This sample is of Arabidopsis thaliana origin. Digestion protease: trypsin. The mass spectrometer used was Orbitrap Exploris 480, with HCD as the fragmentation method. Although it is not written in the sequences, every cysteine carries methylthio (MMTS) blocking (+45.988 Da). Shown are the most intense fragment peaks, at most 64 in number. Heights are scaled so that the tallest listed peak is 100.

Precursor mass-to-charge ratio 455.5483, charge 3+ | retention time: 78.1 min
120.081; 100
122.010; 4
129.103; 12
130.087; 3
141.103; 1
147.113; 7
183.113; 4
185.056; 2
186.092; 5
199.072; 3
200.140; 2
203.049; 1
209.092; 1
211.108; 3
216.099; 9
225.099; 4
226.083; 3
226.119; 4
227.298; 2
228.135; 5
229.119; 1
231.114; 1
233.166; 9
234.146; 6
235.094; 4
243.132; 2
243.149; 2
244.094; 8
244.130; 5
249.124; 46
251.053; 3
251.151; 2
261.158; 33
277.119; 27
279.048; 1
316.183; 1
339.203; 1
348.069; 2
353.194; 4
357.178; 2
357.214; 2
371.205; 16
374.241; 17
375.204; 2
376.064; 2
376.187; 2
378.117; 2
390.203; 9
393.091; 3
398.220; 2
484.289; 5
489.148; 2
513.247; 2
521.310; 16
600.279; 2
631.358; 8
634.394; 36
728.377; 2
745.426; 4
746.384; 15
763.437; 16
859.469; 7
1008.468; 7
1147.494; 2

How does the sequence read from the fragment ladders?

For precursor m/z 455.5483 and charge 3+: neutral mass 1363.623 Da.

Beginning at water plus a proton (19.018), read the y ions from the C-terminus:
y1 147.113: +128.095 = K
y2 234.146: +87.033 = S
y3 371.205: +137.059 = H
y4 484.289: +113.084 = L/I
y5 631.358: +147.069 = F
y6 746.384: +115.026 = D
y7 859.469: +113.085 = L/I
y8 1008.468: +148.999 = C(+45.99)
Remaining mass between the last y ion and MH+: 356.16 = an unresolved gap

b series (read from the N-terminus; start 1.007, a proton):
b2 228.135: +227.128 = tentatively A + R, or L/I + N, or Q + V, order unknown
b3 357.178: +129.043 = E

Partial sequence: (227.128 Da)ECLDFLHSK. Read L as L or I.

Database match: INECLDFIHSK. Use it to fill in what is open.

IN accounts for the 227.128 gap (calc. 227.127).
Total: 1363.626 Da calculated, 1363.623 Da from the precursor.

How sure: secure
Annotation: 147.113 is y1 +K; 234.146 is y2 +S; 371.205 is y3 +H; 484.289 is y4 +I; 631.358 is y5 +F; 316.183 is y5++; 746.384 is y6 +D; 859.469 is y7 +L; 1008.468 is y8 +C; 228.135 is b2 +IN; 357.178 is b3 +E; 129.103 is y1-H2O; 130.087 is y1-NH3; 353.194 is y3-H2O; 728.377 is y6-H2O; 211.108 is b2-NH3; 489.148 is b4-NH3; 200.140 is a2; 376.187 is LDF internal; 378.117 is CLD internal; 393.091 is NEC internal; 398.220 is FIH internal; 513.247 is DFIH internal; 120.081 is imm F